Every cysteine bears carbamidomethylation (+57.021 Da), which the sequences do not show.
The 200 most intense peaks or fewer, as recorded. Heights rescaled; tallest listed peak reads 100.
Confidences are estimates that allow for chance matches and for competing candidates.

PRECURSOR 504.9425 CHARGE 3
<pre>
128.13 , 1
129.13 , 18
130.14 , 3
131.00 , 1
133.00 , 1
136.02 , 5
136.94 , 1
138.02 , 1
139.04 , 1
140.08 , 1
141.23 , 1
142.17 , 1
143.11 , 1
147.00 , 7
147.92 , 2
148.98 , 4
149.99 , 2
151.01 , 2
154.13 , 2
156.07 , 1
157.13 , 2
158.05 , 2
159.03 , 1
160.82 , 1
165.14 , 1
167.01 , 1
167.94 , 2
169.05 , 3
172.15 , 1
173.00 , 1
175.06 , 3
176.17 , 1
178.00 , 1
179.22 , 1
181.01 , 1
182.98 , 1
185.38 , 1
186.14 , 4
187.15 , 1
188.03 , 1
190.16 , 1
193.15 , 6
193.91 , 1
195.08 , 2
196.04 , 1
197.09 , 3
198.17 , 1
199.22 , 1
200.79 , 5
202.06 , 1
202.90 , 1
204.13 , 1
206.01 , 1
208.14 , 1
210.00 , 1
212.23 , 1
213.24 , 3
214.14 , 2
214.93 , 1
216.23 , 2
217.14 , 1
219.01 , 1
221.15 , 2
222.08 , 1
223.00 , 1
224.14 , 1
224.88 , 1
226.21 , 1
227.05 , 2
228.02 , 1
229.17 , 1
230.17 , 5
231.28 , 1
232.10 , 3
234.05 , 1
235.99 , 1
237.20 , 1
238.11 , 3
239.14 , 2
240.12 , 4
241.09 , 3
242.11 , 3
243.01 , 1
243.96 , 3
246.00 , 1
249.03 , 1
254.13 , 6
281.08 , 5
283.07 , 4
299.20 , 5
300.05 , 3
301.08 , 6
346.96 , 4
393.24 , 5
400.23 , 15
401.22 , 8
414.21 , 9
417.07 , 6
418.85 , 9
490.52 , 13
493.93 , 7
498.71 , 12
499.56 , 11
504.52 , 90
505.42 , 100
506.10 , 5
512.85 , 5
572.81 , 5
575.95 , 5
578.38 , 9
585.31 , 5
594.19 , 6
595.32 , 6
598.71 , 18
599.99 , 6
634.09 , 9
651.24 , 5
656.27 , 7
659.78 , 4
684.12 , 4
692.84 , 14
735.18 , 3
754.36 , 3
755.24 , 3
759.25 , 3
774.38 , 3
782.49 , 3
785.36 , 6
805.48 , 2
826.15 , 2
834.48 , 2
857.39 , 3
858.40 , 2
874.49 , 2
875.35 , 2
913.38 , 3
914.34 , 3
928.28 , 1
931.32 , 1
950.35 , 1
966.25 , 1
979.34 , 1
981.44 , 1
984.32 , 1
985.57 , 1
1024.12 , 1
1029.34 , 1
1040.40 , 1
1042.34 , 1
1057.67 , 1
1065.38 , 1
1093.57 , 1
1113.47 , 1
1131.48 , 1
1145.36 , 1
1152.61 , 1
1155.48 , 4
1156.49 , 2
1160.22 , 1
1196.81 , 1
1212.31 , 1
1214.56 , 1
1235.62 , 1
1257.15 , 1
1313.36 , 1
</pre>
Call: KTQLEQEAGKPQR
Conf.: 0.99
Chemical formula: C63H109N21O22
Precursor error: +0.0 ppm
Bonds covered: 10 of 12
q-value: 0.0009
Precursor neutral mass: 1511.806 Da
Residues the ladder does not order: G9-K10, P11-Q12
Ion assignments: 157.13 is y1-H2O; 175.06 is y1; 200.79 is y3 2+; 202.06 is a2; 230.17 is b2; 301.08 is b5 2+; 393.24 is y7 2+; 400.23 is y3; 578.38 is y10 2+; 585.31 is y5; 656.27 is y6; 692.84 is y12 2+; 785.36 is y7; 857.39 is b7; 858.40 is b7 M+1; 913.38 is y8; 928.28 is b8; 1042.34 is y9; 1113.47 is b10; 1155.48 is y10; 1156.49 is y10 M+1

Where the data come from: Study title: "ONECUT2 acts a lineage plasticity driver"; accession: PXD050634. The sample was prepared from Homo sapiens. Myc-Trap pull-down of ONECUT2-myc, gel-enhanced in-gel tryptic digestion, 50-cm EASY-Spray C18 column, 1-h gradient, Orbitrap Fusion Lumos DDA, HCD with ion trap MS/MS. Experimental condition: treatment: Myc-Trap pull-down (bait ONECUT2-myc); extract: Myc-Trap immunoprecipitate, in-gel tryptic digest. Proteins were proteolysed with trypsin. Measured on Orbitrap Fusion Lumos. Fragments were measured at unit resolution, so match them within 0.5 m/z.